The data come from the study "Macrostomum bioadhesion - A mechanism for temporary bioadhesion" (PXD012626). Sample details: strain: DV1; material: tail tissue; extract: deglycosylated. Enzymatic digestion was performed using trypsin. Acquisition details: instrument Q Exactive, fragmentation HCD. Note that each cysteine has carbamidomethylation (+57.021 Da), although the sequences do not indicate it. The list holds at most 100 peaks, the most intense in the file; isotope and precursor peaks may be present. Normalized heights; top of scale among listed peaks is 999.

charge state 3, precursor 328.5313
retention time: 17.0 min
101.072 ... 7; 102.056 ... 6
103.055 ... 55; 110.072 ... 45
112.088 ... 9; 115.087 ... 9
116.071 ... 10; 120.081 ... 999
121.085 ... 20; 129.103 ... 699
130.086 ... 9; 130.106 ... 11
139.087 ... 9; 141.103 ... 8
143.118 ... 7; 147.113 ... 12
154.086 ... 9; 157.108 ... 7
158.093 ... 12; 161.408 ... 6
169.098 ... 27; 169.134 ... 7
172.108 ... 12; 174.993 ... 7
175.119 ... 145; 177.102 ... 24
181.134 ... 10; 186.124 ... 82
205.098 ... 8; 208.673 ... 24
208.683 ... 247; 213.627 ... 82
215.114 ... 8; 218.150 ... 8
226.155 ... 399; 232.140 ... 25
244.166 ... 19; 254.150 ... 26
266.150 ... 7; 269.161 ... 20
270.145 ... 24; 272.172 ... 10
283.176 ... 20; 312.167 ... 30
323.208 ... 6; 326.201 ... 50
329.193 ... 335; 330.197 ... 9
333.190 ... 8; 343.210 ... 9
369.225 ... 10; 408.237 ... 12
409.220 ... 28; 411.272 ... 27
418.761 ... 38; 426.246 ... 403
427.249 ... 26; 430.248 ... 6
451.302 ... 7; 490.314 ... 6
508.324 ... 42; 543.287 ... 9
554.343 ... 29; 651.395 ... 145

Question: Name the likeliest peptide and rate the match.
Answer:
  FGKPKPPGR, probability 99%

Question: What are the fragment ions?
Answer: 112.088 = immonium R-NH3, 120.081 = immonium F, 121.085 = immonium F 13C, 157.108 = y_1-H2O, 158.093 = y_1-NH3, 175.119 = y_1, 177.102 = a_2, 186.124 = internal-GK, 205.098 = b_2, 213.627 = y_4++, 215.114 = y_2-NH3, 226.155 = internal-KP, 232.140 = y_2, 269.161 = y_5-NH3++, 283.176 = internal-GKP, 312.167 = y_3-NH3, 323.208 = internal-PKP, 326.201 = y_6++, 333.190 = b_3, 408.237 = y_4-H2O, 409.220 = y_4-NH3, 411.272 = internal-GKPK, 418.761 = y_8++, 426.246 = y_4, 427.249 = y_4 13C, 430.248 = b_4, 451.302 = internal-KPKP, 554.343 = y_5, 651.395 = y_6

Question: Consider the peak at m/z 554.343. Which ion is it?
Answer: m/z 554.343 corresponds to y_5, i.e. the last 5 residues (KPPGR), charge 1+.

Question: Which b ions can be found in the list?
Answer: b2, b3 and b4.

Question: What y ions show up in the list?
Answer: y1, y2, y4, y5, y6 and y8.